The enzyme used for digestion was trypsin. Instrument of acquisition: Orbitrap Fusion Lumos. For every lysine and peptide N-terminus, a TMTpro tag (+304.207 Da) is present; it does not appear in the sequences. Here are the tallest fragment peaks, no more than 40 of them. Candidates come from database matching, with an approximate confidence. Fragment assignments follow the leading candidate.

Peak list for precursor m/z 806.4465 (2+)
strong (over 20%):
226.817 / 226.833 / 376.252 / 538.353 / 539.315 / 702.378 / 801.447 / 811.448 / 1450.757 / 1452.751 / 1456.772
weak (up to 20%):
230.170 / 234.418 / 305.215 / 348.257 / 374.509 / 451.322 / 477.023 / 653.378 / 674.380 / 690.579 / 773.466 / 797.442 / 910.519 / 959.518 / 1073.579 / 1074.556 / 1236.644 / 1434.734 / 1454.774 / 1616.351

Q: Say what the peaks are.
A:
y1 451.322
y2 538.353
y3 653.378
y5 811.448
y6 910.519
y7 1073.579
y8 1236.644
b1 376.252
b2 539.315
b3 702.378
b4 801.447
b6 959.518
a1 348.257
a3 674.380
precursor-H2O(2+) 797.442
intact tag 305.215

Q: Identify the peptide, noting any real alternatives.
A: AYYVGTDSK (0.99)

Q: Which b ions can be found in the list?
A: b1, b2, b3, b4 and b6.

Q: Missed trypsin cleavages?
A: None present.

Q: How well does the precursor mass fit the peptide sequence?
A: Calc. m/z 806.4473, error -1.0 ppm.